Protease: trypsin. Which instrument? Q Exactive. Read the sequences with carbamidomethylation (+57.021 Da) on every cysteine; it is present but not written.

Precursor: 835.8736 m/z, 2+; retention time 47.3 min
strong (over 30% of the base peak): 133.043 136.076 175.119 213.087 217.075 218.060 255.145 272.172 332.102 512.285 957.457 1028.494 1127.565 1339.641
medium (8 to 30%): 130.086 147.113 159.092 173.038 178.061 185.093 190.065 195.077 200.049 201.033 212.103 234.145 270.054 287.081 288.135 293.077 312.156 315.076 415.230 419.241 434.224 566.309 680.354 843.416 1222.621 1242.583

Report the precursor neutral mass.
It is 1669.733 Da, since (m/z − 1.00728) × 2 gives that value.

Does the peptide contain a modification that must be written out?
No, nothing to report.

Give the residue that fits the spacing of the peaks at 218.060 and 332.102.
Difference 114.042, in line with asparagine (N) (residue mass 114.043).

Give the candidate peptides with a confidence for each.
* CGNPDVANYNFFPR	secure

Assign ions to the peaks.
133.043 a1, 136.076 imm. Y, 175.119 y1, 185.093 internal PD-CO, 190.065 a2, 200.049 b2-H2O, 212.103 internal NP, 213.087 internal PD, 218.060 b2, 255.145 y2-NH3, 272.172 y2, 312.156 internal PDV, 315.076 b3-NH3, 332.102 b3, 419.241 y3, 566.309 y4, 680.354 y5, 843.416 y6, 957.457 y7, 1028.494 y8, 1127.565 y9, 1242.583 y10, 1339.641 y11

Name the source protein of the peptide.
72 kDa type IV collagenase (MMP2, A0A3Q2H348), residues 103 to 116.

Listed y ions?
y1, y2, y3, y4, y5, y6, y7, y8, y9, y10 and y11.

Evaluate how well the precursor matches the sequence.
+1.1 ppm, based on a calculated m/z of 835.8726.